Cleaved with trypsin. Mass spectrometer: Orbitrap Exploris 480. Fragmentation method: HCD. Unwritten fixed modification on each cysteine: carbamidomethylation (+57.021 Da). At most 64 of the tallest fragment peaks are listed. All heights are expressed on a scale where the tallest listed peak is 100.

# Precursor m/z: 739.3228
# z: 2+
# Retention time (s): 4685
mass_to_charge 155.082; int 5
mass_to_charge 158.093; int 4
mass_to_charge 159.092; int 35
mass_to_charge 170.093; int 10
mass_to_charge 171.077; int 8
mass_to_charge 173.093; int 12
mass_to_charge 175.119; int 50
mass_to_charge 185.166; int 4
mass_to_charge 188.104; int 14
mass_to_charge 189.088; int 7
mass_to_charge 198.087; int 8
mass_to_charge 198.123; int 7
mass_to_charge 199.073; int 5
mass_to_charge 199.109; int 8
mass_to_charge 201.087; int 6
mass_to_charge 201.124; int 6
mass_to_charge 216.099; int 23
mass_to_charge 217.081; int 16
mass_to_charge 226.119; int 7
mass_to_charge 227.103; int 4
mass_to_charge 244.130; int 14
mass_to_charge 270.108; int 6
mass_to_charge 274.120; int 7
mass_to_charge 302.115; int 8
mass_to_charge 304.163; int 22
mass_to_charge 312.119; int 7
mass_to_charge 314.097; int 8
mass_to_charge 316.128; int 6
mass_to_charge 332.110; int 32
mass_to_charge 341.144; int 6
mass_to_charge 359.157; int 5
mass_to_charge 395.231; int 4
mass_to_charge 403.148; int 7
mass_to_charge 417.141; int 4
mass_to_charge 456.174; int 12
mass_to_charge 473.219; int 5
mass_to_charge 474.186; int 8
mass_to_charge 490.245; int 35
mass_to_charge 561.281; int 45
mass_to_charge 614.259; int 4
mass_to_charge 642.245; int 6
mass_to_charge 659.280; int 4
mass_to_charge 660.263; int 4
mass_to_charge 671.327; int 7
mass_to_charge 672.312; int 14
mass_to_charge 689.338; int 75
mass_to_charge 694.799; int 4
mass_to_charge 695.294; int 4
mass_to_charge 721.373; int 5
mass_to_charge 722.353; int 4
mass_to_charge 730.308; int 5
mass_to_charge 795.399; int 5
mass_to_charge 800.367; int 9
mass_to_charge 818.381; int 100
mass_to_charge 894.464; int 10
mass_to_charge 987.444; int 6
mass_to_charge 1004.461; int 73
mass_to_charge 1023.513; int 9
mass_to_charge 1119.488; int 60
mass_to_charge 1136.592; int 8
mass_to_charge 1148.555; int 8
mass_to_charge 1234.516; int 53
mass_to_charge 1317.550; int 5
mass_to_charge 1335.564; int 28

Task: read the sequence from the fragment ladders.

A neutral mass of 1476.631 Da follows from the precursor at m/z 739.3228 with charge 2+.

Reading the y ions from the C-terminus, with water plus a proton (19.018) as the start:
y1 175.119: +156.101 = R
y2 304.163: +129.044 = E
y3 490.245: +186.082 = W
y4 561.281: +71.036 = A
y5 689.338: +128.057 = Q
y6 818.381: +129.043 = E
y7 1004.461: +186.080 = W
y8 1119.488: +115.027 = D
y9 1234.516: +115.028 = D
y10 1335.564: +101.048 = T
What is left from the last y ion to MH+: 142.07 = perhaps A + A

We read the b series from the N-terminus, starting from a proton (1.007):
b? 244.130: +243.123 = a mass that would fit D + K, or R + S
b? 359.157: +115.027 = D
b? 474.186: +115.029 = D
b? 660.263: +186.077 = W

Partial sequence: <gap 142.07>TDDWEQAWER.

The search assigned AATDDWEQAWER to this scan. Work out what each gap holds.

142.07: AA, 142.074 by calculation
The whole peptide comes to 1476.627 Da, against 1476.631 measured.

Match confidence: near certain
Ion assignments: AT-H2O internal 155.082, y1-NH3+ 158.093, Imm-W 159.092, AT internal 173.093, y1+ 175.119, TD-CO internal 189.088, TD-H2O internal 199.073, TD internal 217.081, b3-H2O+ 226.119, b3+ 244.130, DW-CO internal 274.120, DW internal 302.115, y2+ 304.163, TDD-H2O internal 314.097, WE internal 316.128, TDD internal 332.110, b4-H2O+ 341.144, b4+ 359.157, ATDD internal 403.148, DDW internal 417.141, b5-H2O+ 456.174, y3-NH3+ 473.219, b5+ 474.186, y3+ 490.245, y4+ 561.281, y10-H2O++ 659.280, b6+ 660.263, y5-H2O+ 671.327, y5-NH3+ 672.312, y5+ 689.338, y11-H2O++ 694.799, y11-NH3++ 695.294, y6-H2O+ 800.367, y6+ 818.381, y7+ 1004.461, y8+ 1119.488, y9+ 1234.516, y10-H2O+ 1317.550, y10+ 1335.564